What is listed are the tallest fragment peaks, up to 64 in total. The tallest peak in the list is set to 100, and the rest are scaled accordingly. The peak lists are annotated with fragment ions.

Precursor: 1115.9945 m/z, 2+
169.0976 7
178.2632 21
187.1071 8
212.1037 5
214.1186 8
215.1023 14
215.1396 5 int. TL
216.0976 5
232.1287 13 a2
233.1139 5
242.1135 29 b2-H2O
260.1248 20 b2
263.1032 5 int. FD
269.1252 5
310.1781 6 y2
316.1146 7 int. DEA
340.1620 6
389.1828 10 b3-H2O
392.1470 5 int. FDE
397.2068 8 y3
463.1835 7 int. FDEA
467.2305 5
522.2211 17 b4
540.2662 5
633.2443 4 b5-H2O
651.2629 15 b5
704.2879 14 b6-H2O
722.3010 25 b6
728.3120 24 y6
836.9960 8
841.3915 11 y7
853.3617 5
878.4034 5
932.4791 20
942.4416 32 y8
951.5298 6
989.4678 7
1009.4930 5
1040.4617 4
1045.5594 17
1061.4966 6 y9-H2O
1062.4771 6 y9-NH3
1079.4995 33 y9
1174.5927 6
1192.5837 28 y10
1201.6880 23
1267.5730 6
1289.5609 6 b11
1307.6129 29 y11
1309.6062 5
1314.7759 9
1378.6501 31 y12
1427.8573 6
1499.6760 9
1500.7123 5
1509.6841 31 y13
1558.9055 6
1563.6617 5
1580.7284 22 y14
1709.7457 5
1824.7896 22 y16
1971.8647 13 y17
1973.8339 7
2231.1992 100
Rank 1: (+57.02)-TTFDEAMADLHTLSEDSYK [70%]; or something unlisted [30%]
Precursor neutral mass: 2229.974 Da

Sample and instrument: organism=Mus musculus. Sample conditions: strain: EGFP-SSC cell line; material: spermatogonial stem cell lysate; time: 48 h differentiation co-culture; extract: biotin-streptavidin peptide pull-down, on-bead digest. The digestion used trypsin. The data come from Orbitrap Fusion Lumos. Multiply charged fragments may be listed at their singly charged m/z, since the data were charge-deconvoluted.